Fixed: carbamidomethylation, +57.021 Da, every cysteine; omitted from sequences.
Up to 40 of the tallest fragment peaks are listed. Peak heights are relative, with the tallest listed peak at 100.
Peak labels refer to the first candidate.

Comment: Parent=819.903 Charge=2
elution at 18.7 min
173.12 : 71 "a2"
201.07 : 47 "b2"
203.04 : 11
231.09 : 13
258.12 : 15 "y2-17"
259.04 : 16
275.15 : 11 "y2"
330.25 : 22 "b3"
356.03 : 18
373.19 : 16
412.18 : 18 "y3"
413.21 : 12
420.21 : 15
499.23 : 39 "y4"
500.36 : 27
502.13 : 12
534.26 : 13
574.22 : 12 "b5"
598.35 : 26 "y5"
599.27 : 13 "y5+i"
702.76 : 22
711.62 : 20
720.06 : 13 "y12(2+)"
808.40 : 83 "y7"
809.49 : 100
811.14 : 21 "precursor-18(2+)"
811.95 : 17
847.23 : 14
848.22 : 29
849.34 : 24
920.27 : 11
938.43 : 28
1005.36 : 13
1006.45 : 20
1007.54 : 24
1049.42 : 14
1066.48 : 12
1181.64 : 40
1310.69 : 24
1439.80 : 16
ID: SLEEDQEPIVSHQK
Confidence in the match: 99%
Elemental formula: C69H111N19O27
Explained intensity: 40%
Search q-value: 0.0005
Protein match: Elongin-A (ELOA, Q14241)
Order taken from the database: S1-L2, E4-D5, Q6-E7, P8-I9, Q13-K14

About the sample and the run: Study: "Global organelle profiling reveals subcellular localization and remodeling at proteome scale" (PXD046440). The study covers Homo sapiens and Human coronavirus OC43. Sample conditions: strain: HEK293; material: cells. The proteins underwent trypsin digestion. Tandem mass spectra were obtained on Orbitrap Fusion Lumos by means of HCD fragmentation. The fragment scans are low resolution (about ±0.5 m/z).